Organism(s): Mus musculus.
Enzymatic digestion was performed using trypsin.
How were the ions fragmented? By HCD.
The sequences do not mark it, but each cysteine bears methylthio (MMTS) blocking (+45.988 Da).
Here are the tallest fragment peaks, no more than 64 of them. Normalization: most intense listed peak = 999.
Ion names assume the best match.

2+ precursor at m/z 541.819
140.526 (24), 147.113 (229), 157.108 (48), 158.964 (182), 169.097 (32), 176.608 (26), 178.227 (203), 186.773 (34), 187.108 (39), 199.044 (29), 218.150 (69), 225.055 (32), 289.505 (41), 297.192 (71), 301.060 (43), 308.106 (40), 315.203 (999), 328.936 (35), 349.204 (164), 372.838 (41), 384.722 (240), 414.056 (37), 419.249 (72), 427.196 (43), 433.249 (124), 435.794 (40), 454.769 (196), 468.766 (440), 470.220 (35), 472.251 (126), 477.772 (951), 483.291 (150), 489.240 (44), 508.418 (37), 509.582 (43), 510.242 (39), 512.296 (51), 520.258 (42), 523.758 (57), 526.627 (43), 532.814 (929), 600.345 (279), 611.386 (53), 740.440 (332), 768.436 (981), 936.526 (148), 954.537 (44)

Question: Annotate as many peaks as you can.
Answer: 147.113: y1+ +K, 218.150: y2+ +A, 315.203: y3+ +P, 483.291: y5+ +PA, 611.386: y6+ +K, 472.251: b4+, 600.345: b5+ +K, 349.204: b6++ +P, 768.436: b7+ +A, 384.722: b7++, 433.249: b8++ +P, 936.526: b9+ +A, 468.766: b9++, 297.192: y3-H2O+, 740.440: a7+, 532.814: parent-H2O++, 169.097: int PA, 187.108: int VS

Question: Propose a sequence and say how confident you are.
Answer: RVSEKPAPAK
ID confidence: 99%